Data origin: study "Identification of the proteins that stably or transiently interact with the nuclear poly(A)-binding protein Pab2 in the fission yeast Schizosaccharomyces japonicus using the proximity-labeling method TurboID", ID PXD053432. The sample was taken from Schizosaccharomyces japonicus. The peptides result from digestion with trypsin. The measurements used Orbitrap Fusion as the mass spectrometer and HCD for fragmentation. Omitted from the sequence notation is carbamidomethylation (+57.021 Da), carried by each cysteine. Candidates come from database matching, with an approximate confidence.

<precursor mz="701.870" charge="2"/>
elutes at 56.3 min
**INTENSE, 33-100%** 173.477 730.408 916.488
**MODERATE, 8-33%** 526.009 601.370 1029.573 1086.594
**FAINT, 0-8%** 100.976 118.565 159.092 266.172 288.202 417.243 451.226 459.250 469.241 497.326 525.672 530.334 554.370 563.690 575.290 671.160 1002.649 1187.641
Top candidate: GASTGIWEALELR
Conf.: firm, 99%
Mods: none
Elemental formula: C62H99N17O20
Calculated monoisotopic mass: 1401.7252 Da
Explained intensity: 67%
Cleavages seen: 9 of 12
Termini: one end was not made by the enzyme
Annotated peaks:
159.092 imm W
288.202 y2
417.243 y3
469.241 b6-H2O
530.334 y4
601.370 y5
730.408 y6
916.488 y7
1029.573 y8
1086.594 y9
1187.641 y10